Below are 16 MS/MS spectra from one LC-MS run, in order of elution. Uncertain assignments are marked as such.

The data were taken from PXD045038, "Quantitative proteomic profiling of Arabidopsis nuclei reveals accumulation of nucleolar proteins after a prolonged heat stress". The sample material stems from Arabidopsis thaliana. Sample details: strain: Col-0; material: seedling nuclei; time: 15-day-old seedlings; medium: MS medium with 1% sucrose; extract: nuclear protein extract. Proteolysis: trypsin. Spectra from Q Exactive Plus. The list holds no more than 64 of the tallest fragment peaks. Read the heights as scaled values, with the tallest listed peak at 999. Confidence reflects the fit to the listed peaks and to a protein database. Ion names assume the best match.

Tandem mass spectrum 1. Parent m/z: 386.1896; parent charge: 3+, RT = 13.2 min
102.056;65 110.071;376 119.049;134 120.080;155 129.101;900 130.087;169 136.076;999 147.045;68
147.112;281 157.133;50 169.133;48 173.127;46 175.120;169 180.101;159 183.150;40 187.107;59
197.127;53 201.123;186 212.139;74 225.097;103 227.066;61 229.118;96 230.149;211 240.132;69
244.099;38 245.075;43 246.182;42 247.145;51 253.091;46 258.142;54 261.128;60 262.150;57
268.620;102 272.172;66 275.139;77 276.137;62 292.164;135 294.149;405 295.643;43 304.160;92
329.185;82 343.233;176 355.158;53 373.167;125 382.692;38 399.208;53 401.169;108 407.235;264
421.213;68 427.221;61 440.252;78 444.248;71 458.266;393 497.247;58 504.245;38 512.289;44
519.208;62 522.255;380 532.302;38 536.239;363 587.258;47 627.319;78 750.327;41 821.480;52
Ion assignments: 147.112 -> y1 +K, 294.149 -> y2 +M(ox), 407.235 -> y3 +L, 522.255 -> y4 +D, 497.247 -> y8^2, 292.164 -> b2 +YK, 421.213 -> b3 +E, 536.239 -> b4 +D, 268.620 -> b4^2, 750.327 -> b6 +VD, 129.101 -> y1-H2O, 130.087 -> y1-NH3, 230.149 -> y2-CH4SO, 276.137 -> y2-H2O, 343.233 -> y3-CH4SO, 504.245 -> y4-H2O, 275.139 -> b2-NH3, 519.208 -> b4-NH3, 102.056 -> E immonium, 136.076 -> Y immonium
Rank 1: YKEDVDLM(ox)K
Confidence in the match: 99%
Runners-up: none
Order not fixed by the main ion series: none

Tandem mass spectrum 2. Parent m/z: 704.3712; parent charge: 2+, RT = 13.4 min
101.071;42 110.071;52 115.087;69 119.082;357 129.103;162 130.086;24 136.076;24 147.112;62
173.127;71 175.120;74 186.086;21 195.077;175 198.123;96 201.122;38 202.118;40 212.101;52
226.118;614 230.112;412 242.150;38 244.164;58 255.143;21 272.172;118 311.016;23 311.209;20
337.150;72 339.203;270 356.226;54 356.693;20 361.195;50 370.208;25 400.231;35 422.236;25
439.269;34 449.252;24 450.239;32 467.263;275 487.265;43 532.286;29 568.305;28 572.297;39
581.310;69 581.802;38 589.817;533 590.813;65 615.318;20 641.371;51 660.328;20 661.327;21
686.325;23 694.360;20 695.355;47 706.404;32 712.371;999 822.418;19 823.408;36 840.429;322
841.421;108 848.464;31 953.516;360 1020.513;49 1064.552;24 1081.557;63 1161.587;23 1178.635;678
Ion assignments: 175.120 -> y1 +R, 272.172 -> y2 +P, 400.231 -> y3 +Q, 487.265 -> y4 +S, 615.318 -> y5 +Q, 712.371 -> y6 +P, 356.693 -> y6^2, 840.429 -> y7 +Q, 953.516 -> y8 +L, 1081.557 -> y9 +Q, 1178.635 -> y10 +P, 589.817 -> y10^2, 230.112 -> b2 +TQ, 568.305 -> b5 +PQL, 255.143 -> y2-NH3, 694.360 -> y6-H2O, 822.418 -> y7-H2O, 823.408 -> y7-NH3, 1064.552 -> y9-NH3, 532.286 -> y9-H2O^2, 1161.587 -> y10-NH3, 581.310 -> y10-NH3^2, 212.101 -> b2-H2O, 202.118 -> a2, 695.355 -> precursor-H2O^2, 198.123 -> int QP-CO, 226.118 -> int QP, 242.150 -> int QL, 339.203 -> int PQL, 370.208 -> int QLQ, 467.263 -> int QPQL, 101.071 -> Q immonium
Rank 1: TQPQLQPQSQPR
Confidence in the match: 99%
Runners-up: none
Order not fixed by the main ion series: T1-Q2

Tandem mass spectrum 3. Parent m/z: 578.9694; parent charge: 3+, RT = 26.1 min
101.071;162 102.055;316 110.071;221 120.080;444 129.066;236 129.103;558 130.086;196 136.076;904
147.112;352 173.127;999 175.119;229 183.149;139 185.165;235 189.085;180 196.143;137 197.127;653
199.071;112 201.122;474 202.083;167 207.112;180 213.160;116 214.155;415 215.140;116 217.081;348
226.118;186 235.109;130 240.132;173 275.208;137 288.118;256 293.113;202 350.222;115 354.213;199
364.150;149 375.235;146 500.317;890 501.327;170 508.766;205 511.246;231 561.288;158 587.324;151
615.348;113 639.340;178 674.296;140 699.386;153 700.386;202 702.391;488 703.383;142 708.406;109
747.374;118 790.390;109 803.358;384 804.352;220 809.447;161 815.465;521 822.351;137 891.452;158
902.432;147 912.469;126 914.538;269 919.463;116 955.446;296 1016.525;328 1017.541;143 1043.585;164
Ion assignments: 147.112 -> y1 +K, 275.208 -> y2 +K, 500.317 -> y4 +PQ, 615.348 -> y5 +D, 702.391 -> y6 +S, 815.465 -> y7 +L, 914.538 -> y8 +V, 1043.585 -> y9 +E, 639.340 -> y11^2 +AY, 747.374 -> y13^2 +SE, 129.103 -> y1-H2O, 130.086 -> y1-NH3, 511.246 -> b5-H2O, 803.358 -> b7-H2O, 804.352 -> b7-NH3, 902.432 -> b8-H2O, 101.071 -> a1, 214.155 -> a2, 288.118 -> int SEA, 354.213 -> int PQK, 364.150 -> int EAY, 102.055 -> E immonium, 136.076 -> Y immonium
Rank 1: QISEAYEVLSDPQKK
Confidence in the match: 99%
Runners-up: none
Order not fixed by the main ion series: Q1-I2, S3-E4, A5-Y6, P12-Q13

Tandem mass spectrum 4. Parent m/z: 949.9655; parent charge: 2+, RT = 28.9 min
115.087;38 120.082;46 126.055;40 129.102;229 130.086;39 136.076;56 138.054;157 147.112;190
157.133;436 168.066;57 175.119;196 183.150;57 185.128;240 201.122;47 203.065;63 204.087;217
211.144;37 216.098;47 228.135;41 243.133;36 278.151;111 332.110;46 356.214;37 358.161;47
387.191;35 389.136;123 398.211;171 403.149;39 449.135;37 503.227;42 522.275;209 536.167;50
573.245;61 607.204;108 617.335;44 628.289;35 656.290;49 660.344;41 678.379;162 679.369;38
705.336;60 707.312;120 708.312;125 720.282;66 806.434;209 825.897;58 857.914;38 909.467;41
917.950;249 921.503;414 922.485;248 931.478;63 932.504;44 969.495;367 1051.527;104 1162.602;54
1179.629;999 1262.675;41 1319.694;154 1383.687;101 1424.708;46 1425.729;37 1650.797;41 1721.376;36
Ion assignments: 147.112 -> y1 +K, 278.151 -> y2 +M, 522.275 -> y4 +PF, 678.379 -> y5 +R, 806.434 -> y6 +Q, 969.495 -> y7 +Y, 1179.629 -> y9 +PI, 1383.687 -> y11 +GM(ox), 857.914 -> y14^2 +SDE, 185.128 -> b2 +AI, 387.191 -> b4 +SD, 573.245 -> b6 +EG, 720.282 -> b7 +M(ox), 129.102 -> y1-H2O, 130.086 -> y1-NH3, 1162.602 -> y9-NH3, 1262.675 -> y10-CH4SO, 1319.694 -> y11-CH4SO, 1650.797 -> y14-CH4SO, 825.897 -> y14-CH4SO^2, 656.290 -> b7-CH4SO, 157.133 -> a2, 183.150 -> int PI-CO, 201.122 -> int IS, 203.065 -> int SD, 211.144 -> int PI, 332.110 -> int SDE, 449.135 -> int DEGM(ox), 120.082 -> F immonium, 136.076 -> Y immonium
Rank 1: AISDEGM(ox)PIYQRPFMK
Confidence in the match: 99%
Runners-up: none
Order not fixed by the main ion series: A1-I2, S3-D4, P8-I9, P13-F14

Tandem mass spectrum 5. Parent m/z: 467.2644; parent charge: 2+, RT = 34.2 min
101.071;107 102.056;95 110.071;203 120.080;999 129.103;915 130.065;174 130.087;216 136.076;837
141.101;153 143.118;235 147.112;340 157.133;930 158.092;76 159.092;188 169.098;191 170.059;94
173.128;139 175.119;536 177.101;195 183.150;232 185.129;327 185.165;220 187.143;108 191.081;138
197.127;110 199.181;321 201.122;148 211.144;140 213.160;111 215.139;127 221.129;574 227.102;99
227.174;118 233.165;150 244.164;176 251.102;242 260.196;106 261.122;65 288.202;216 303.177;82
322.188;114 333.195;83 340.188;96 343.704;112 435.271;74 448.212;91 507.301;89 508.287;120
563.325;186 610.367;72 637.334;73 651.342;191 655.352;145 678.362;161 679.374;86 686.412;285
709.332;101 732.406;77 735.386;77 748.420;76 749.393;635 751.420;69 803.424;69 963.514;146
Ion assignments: 175.119 -> y1 +R, 322.188 -> y2 +F, 435.271 -> y3 +L, 563.325 -> y4 +Q, 678.362 -> y5 +D, 749.393 -> y6 +A, 185.129 -> b2 +AL, 158.092 -> y1-NH3, 157.133 -> a2, 101.071 -> Q immonium, 120.080 -> F immonium
Rank 1: ALADQLFR
Confidence in the match: 99%
Runners-up: none
Order not fixed by the main ion series: A1-L2

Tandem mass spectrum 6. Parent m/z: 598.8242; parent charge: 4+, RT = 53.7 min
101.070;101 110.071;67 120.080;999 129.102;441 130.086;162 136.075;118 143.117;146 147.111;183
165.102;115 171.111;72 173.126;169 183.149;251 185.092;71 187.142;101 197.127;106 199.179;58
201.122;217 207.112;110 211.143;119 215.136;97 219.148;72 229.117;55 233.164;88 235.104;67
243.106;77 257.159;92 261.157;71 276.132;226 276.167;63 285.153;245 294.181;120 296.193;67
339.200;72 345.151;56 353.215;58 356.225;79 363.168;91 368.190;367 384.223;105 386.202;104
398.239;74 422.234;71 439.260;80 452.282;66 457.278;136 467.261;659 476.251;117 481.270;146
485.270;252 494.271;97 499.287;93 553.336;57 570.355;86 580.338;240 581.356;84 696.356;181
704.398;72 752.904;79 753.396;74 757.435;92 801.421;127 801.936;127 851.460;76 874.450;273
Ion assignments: 147.111 -> y1 +K, 294.181 -> y2 +F, 874.450 -> y7, 696.356 -> y12^2, 752.904 -> y13^2 +L, 801.421 -> y14^2 +P, 201.122 -> b2 +LS, 476.251 -> b4 +FQ, 129.102 -> y1-H2O, 130.086 -> y1-NH3, 276.167 -> y2-H2O, 494.271 -> y4-H2O, 173.126 -> a2, 243.106 -> int GNA, 285.153 -> int LGN, 101.070 -> Q immonium, 110.071 -> H immonium, 120.080 -> F immonium
Rank 1: LSFQLTTPLGNAFKPHQAFFK
Confidence in the match: 90%
Runners-up: none
Order not fixed by the main ion series: L1-S2, F3-Q4, L5-T7, G10-K14, P15-F19

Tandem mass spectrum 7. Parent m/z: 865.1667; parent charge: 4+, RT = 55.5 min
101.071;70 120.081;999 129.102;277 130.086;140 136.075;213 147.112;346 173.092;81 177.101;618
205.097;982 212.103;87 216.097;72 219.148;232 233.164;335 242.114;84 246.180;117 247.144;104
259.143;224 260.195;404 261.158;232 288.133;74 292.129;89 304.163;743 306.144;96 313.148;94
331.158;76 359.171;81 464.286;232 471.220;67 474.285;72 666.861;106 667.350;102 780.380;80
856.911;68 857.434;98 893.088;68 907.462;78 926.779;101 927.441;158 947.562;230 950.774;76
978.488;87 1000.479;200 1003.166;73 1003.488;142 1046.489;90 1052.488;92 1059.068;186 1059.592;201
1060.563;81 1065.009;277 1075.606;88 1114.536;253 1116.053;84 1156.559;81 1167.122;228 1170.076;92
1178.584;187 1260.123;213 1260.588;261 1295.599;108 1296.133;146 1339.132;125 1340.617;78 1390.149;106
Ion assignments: 147.112 -> y1 +K, 246.180 -> y2 +V, 464.286 -> y4 +AF, 666.861 -> y12^2, 907.462 -> y16^2, 1000.479 -> y18^2 +GE, 1065.009 -> y19^2 +E, 1114.536 -> y20^2 +V, 1178.584 -> y21^2 +Q, 1260.123 -> y22^2 +Y, 1295.599 -> y23^2 +A, 1339.132 -> y24^2 +S, 893.088 -> y24^3, 926.779 -> y25^3 +T, 205.097 -> b2 +GF, 304.163 -> b3 +V, 129.102 -> y1-H2O, 130.086 -> y1-NH3, 1170.076 -> y21-NH3^2, 177.101 -> a2, 173.092 -> int TA, 219.148 -> int FV-CO, 242.114 -> int GPS, 247.144 -> int FV, 288.133 -> int FGT-H2O, 292.129 -> int YQ, 306.144 -> int FGT, 331.158 -> int GTAT, 101.071 -> Q immonium, 120.081 -> F immonium, 136.075 -> Y immonium
Rank 1: GFVFGTATSAYQVEGETHQDGRGPSIWDAFVK
Confidence in the match: 90%
Runners-up: none
Order not fixed by the main ion series: G1-F2, F4-A7, G15-E16, T17-D20, G21-D28, A29-F30

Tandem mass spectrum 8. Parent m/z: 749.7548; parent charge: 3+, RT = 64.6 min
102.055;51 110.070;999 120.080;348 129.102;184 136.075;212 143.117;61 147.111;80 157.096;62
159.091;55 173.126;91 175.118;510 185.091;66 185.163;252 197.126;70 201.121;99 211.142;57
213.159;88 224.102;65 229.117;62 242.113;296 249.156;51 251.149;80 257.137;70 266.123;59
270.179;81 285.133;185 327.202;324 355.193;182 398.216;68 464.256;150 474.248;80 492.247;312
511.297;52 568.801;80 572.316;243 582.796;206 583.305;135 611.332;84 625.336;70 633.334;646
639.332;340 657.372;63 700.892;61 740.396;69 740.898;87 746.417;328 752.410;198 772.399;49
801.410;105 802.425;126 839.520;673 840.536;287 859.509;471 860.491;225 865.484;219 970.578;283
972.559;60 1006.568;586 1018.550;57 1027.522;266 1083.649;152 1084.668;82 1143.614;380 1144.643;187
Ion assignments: 175.118 -> y1 +R, 839.520 -> y7, 970.578 -> y8 +M, 1083.649 -> y9 +L, 213.159 -> b2 +IV, 270.179 -> b3 +G, 625.336 -> b6 +AHF, 772.399 -> b7 +F, 1027.522 -> b10 +SPA, 582.796 -> b11^2 +H, 639.332 -> b12^2 +L, 185.163 -> a2, 266.123 -> int GAH, 102.055 -> E immonium, 110.070 -> H immonium, 120.080 -> F immonium
Rank 1: IVGAHFFSPAHLMPLLEIVR
Confidence in the match: 65%
Runners-up: IVGAHFFSPAHIMPLLEIVR (25%)
The I/L forms fit the peaks equally well.

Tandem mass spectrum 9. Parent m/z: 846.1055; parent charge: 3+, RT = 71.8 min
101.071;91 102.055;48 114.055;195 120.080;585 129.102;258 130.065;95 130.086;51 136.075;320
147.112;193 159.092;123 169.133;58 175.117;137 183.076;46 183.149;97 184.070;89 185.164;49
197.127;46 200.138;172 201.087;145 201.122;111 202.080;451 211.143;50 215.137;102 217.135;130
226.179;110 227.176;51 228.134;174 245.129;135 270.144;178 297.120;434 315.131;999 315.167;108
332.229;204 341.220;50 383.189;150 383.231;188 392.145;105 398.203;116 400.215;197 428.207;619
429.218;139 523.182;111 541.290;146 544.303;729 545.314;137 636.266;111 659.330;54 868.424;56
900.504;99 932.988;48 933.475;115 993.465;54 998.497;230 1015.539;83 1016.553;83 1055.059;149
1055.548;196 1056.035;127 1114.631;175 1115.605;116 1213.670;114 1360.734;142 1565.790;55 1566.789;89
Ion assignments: 147.112 -> y1 +K, 332.229 -> y3 +GK, 544.303 -> y5 +PD, 659.330 -> y6 +D, 900.504 -> y8 +KL, 1015.539 -> y9 +D, 1114.631 -> y10 +V, 1213.670 -> y11 +V, 1360.734 -> y12 +F, 932.988 -> y16^2, 998.497 -> y17^2 +M, 1055.059 -> y18^2 +I, 114.055 -> b1 +(ac)-A, 201.087 -> b2 +S, 315.131 -> b3 +N, 428.207 -> b4 +I, 541.290 -> b5 +I, 129.102 -> y1-H2O, 130.086 -> y1-NH3, 183.076 -> b2-H2O, 297.120 -> b3-H2O, 400.215 -> a4, 184.070 -> int SN-H2O, 200.138 -> int NI-CO, 202.080 -> int SN, 217.135 -> int IM-CO, 227.176 -> int II, 228.134 -> int NI, 245.129 -> int IM, 315.167 -> int SNI, 341.220 -> int NII, 392.145 -> int FED, 398.203 -> int PDGK, 523.182 -> int MFED, 102.055 -> E immonium, 120.080 -> F immonium
Rank 1: (ac)-ASNIIMFEDIFVVDKLDPDGKK
Confidence in the match: 99%
Runners-up: none
Order not fixed by the main ion series: F7-I10, K15-L16, P18-D19, G20-K21

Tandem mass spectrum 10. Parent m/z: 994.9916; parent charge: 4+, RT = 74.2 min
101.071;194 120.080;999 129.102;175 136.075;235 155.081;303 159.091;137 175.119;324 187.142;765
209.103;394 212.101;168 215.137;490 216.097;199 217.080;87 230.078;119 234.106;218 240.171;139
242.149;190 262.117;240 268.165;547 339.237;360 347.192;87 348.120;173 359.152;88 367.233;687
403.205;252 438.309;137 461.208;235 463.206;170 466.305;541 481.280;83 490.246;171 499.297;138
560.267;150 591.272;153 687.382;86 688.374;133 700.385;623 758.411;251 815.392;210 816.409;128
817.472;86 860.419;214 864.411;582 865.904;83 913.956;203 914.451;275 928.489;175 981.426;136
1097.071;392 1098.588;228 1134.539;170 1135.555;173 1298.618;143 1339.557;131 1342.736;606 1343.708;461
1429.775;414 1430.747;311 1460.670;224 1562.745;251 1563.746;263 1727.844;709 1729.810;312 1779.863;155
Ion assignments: 175.119 -> y1 +R, 463.206 -> y3 +QC(cam), 817.472 -> y6 +KLL, 1134.539 -> y9 +SDD, 1460.670 -> y11 +YY, 1727.844 -> y14 +PGI, 864.411 -> y14^2, 913.956 -> y15^2 +V, 1097.071 -> y19^2, 215.137 -> b2 +TI, 591.272 -> b5 +DNF, 981.426 -> b8 +FNE, 1339.557 -> b11 +TEQ, 187.142 -> a2, 268.165 -> int PGL, 359.152 -> int TEQ, 367.233 -> int PGLV, 101.071 -> Q immonium, 120.080 -> F immonium, 136.075 -> Y immonium, 914.451 -> y15^2 isotope
Rank 1: TIDNFFNETEQLAFNPGLVVPGIYYSDDKLLQC(cam)R
Confidence in the match: 90%
Runners-up: none
Order not fixed by the main ion series: T1-I2, D3-F5, F6-E8, T9-Q11, L12-N15, P16-V19, P21-I23, S26-D28, K29-L31, Q32-C33

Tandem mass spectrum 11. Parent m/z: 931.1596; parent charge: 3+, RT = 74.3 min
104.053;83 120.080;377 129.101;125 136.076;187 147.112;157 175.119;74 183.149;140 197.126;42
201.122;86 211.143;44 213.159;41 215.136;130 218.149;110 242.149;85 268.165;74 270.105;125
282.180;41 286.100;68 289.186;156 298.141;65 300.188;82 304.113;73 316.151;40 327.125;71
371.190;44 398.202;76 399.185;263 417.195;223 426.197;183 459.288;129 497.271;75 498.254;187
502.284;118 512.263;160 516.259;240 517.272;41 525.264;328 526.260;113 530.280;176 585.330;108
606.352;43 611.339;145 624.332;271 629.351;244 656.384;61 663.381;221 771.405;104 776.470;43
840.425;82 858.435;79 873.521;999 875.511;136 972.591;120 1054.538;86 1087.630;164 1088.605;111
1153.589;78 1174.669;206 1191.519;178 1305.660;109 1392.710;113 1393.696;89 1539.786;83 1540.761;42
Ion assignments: 147.112 -> y1 +K, 218.149 -> y2 +A, 289.186 -> y3 +A, 459.288 -> y5 +GI, 606.352 -> y6 +F, 663.381 -> y7 +G, 776.470 -> y8 +L, 873.521 -> y9 +P, 972.591 -> y10 +V, 1087.630 -> y11 +D, 1174.669 -> y12 +S, 1392.710 -> y14 +SM, 1539.786 -> y15 +F, 215.136 -> b2 +IT, 417.195 -> b4 +DS, 530.280 -> b5 +I, 629.351 -> b6 +V, 1054.538 -> b11, 1153.589 -> b12 +V, 129.101 -> y1-H2O, 201.122 -> y2-NH3, 197.126 -> b2-H2O, 399.185 -> b4-H2O, 512.263 -> b5-H2O, 611.339 -> b6-H2O, 502.284 -> a5, 183.149 -> int PL-CO, 211.143 -> int PL, 213.159 -> int IV, 242.149 -> int GIA, 268.165 -> int PLG, 270.105 -> int PGD, 286.100 -> int TDS-H2O, 298.141 -> int DSI-H2O, 304.113 -> int TDS, 316.151 -> int DSI, 371.190 -> int DGVV, 426.197 -> int PGDGV, 525.264 -> int PGDGVV, 104.053 -> M immonium, 120.080 -> F immonium
Rank 1: ITDSIVPGDGVVVFSMSDVPLGFGIAAK
Confidence in the match: 99%
Runners-up: none
Order not fixed by the main ion series: I1-T2, D3-S4, P7-V11, S15-M16, G24-I25

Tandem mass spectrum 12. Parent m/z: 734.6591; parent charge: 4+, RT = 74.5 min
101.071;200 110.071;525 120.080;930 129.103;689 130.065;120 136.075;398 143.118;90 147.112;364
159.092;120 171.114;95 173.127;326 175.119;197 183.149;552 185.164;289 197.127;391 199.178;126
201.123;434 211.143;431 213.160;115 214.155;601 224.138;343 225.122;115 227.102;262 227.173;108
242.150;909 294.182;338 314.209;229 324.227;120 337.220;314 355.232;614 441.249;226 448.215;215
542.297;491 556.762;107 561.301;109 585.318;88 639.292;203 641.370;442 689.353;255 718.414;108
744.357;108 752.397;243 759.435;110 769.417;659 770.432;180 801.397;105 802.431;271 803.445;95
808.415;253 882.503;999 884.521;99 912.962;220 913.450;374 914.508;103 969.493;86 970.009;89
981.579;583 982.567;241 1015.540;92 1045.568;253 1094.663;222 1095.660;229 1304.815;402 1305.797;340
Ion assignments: 147.112 -> y1 +K, 294.182 -> y2 +F, 441.249 -> y3 +F, 542.297 -> y4 +T, 641.370 -> y5 +V, 769.417 -> y6 +Q, 882.503 -> y7 +L, 981.579 -> y8 +V, 1094.663 -> y9 +L, 1304.815 -> y11 +PL, 242.150 -> b2 +QL, 355.232 -> b3 +I, 129.103 -> y1-H2O, 752.397 -> y6-NH3, 224.138 -> b2-H2O, 225.122 -> b2-NH3, 337.220 -> b3-H2O, 912.962 -> b17-NH3^2, 969.493 -> b18-NH3^2, 101.071 -> a1, 214.155 -> a2, 143.118 -> int GI-CO, 171.114 -> int GI, 173.127 -> int VT-CO, 183.149 -> int IP-CO, 185.164 -> int LV-CO, 201.123 -> int VT, 211.143 -> int IP, 213.160 -> int LV, 227.102 -> int PE, 227.173 -> int LI, 324.227 -> int LIP, 110.071 -> H immonium, 120.080 -> F immonium, 1095.660 -> y9 isotope
Rank 1: QLIPEVDHSAGIHSFPLLVLQVTFFK
Confidence in the match: 90%
Runners-up: none
Order not fixed by the main ion series: Q1-L2, P4-F15, P16-L17

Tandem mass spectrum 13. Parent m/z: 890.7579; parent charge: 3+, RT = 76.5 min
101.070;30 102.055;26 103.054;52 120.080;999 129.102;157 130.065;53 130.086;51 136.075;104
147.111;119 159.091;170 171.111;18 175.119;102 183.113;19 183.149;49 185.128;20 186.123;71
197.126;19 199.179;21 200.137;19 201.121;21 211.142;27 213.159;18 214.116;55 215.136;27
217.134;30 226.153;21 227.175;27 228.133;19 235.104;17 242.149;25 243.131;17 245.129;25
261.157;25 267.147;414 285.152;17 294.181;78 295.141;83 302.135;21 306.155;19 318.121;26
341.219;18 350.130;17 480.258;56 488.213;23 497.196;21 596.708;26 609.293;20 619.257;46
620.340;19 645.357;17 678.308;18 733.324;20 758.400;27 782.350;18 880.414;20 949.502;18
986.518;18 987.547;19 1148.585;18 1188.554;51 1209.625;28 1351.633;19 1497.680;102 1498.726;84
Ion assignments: 147.111 -> y1 +K, 294.181 -> y2 +F, 480.258 -> y3 +W, 609.293 -> y4 +E, 1497.680 -> y11, 1188.554 -> y18^2, 295.141 -> b2 +FF, 497.196 -> b4 +SD, 782.350 -> b6 +VW, 129.102 -> y1-H2O, 130.086 -> y1-NH3, 267.147 -> a2, 215.136 -> int IE-CO, 217.134 -> int ML-CO, 226.153 -> int PK, 235.104 -> int FS, 243.131 -> int IE, 245.129 -> int ML, 261.157 -> int LF, 318.121 -> int WM, 350.130 -> int FSD, 102.055 -> E immonium, 120.080 -> F immonium, 136.075 -> Y immonium, 159.091 -> W immonium
Rank 1: FFSDVWMLFPKEEEYIEWFK
Confidence in the match: 90%
Runners-up: none
Order not fixed by the main ion series: S3-D4, V5-W6, M7-F9, P10-I16

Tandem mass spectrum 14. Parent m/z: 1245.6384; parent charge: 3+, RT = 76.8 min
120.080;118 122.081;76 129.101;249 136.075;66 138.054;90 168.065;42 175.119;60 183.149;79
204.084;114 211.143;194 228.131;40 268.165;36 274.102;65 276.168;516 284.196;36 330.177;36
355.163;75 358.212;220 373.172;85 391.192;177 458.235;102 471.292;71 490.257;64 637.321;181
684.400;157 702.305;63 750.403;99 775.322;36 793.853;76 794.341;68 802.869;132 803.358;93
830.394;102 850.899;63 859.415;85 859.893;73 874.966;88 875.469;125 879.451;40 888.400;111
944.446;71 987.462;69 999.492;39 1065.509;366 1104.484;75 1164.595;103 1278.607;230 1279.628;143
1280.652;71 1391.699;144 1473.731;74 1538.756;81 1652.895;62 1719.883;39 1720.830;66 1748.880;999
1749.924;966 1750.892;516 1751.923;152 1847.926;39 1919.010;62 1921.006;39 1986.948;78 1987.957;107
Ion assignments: 175.119 -> y1 +R, 276.168 -> y2 +T, 391.192 -> y3 +D, 490.257 -> y4 +V, 637.321 -> y5 +F, 750.403 -> y6 +I, 879.451 -> y7 +E, 1065.509 -> y9 +GE, 1164.595 -> y10 +V, 1278.607 -> y11 +N, 1391.699 -> y12 +I, 1538.756 -> y13 +F, 1748.880 -> y15 +PL, 874.966 -> y15^2, 1919.010 -> y17 +AV, 274.102 -> b3 +GDT, 373.172 -> b4 +V, 702.305 -> b8, 830.394 -> b9 +K, 802.869 -> b17^2, 859.415 -> b18^2 +I, 944.446 -> b20^2 +VA, 1986.948 -> b21 +V, 355.163 -> b4-H2O, 793.853 -> b17-H2O^2, 794.341 -> b17-NH3^2, 850.899 -> b18-NH3^2, 268.165 -> int AVP, 284.196 -> int AIV, 330.177 -> int GGSK, 358.212 -> int PLF, 471.292 -> int PLFI, 684.400 -> int PLFINV, 120.080 -> F immonium, 875.469 -> y15^2 isotope, 1987.957 -> b21 isotope
Rank 1: GDTVQGGSKPATM(ox)ETGAIVAVPLFINVGEEIFVDTR
Confidence in the match: 99%
Runners-up: none
Order not fixed by the main ion series: G1-T3, Q5-S8, P10-A17, P22-L23, G28-E29

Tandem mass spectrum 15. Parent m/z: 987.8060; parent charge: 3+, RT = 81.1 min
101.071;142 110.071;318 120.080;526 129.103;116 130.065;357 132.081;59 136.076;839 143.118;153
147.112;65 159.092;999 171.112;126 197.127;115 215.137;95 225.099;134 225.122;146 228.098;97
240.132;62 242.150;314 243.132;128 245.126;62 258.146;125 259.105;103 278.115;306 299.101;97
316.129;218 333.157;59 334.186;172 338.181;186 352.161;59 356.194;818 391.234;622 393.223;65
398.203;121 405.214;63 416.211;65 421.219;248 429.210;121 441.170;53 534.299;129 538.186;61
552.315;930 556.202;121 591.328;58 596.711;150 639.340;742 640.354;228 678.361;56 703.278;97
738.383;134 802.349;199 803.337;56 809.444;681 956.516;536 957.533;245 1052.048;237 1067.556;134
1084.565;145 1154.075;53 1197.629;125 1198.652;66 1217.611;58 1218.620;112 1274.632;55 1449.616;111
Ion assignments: 356.194 -> y3 +HSI, 552.315 -> y5 +PV, 639.340 -> y6 +S, 809.444 -> y8 +GI, 956.516 -> y9 +F, 1084.565 -> y10 +Q, 278.115 -> b3 +GGY, 441.170 -> b4 +Y, 556.202 -> b5 +D, 703.278 -> b6 +F, 802.349 -> b7 +V, 1449.616 -> b13, 338.181 -> y3-H2O, 534.299 -> y5-H2O, 1067.556 -> y10-NH3, 538.186 -> b5-H2O, 143.118 -> int GI-CO, 171.112 -> int GI, 197.127 -> int PV, 215.137 -> int EL-CO, 225.099 -> int HS, 225.122 -> int EL-H2O, 240.132 -> int GIS-H2O, 242.150 -> int LQ, 243.132 -> int EL, 258.146 -> int GIS, 259.105 -> int NGS, 316.129 -> int WE, 333.157 -> int QFG, 334.186 -> int PVH, 405.214 -> int FGIS, 421.219 -> int SPVH, 429.210 -> int ELW, 101.071 -> Q immonium, 110.071 -> H immonium, 120.080 -> F immonium, 136.076 -> Y immonium, 159.092 -> W immonium
Rank 1: GGYYDFVNGSFELWELQFGISPVHSI
Confidence in the match: 90%
Runners-up: none
Order not fixed by the main ion series: G1-Y3, N8-L13, W14-L16, G19-I20, P22-V23, H24-I26

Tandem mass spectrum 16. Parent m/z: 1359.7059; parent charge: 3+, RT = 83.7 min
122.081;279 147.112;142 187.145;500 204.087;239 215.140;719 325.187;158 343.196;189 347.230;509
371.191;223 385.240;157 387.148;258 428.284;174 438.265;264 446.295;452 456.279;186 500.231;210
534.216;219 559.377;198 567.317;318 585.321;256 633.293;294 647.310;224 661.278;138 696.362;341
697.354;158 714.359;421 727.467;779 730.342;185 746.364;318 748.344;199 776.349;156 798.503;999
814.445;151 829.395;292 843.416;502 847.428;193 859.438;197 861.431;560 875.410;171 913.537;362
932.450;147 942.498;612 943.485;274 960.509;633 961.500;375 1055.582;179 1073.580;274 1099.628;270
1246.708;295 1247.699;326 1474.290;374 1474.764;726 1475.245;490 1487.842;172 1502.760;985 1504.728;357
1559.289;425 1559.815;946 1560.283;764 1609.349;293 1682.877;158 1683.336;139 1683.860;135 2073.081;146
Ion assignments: 147.112 -> y1 +K, 347.230 -> y3 +SL, 446.295 -> y4 +V, 559.377 -> y5 +I, 727.467 -> y7 +PA, 798.503 -> y8 +A, 913.537 -> y9 +D, 1099.628 -> y11 +SV, 1246.708 -> y12 +F, 2073.081 -> y19, 1502.760 -> y28^2, 1559.289 -> y29^2 +L, 215.140 -> b2 +TL, 385.240 -> b4 +LG, 456.279 -> b5 +A, 585.321 -> b6 +E, 714.359 -> b7 +E, 861.431 -> b8 +F, 960.509 -> b9 +V, 1073.580 -> b10 +L, 428.284 -> y4-H2O, 438.265 -> b5-H2O, 567.317 -> b6-H2O, 696.362 -> b7-H2O, 843.416 -> b8-H2O, 942.498 -> b9-H2O, 1055.582 -> b10-H2O, 187.145 -> a2, 371.191 -> int LGAE, 387.148 -> int GAEE
Rank 1: TLLGAEEFVLGPDEYVTAVSGYYDKIFSVDAPAIVSLK
Confidence in the match: 90%
Runners-up: none
Order not fixed by the main ion series: T1-L2, L3-G4, G11-V19, S20-I26, S28-V29, P32-A33, S36-L37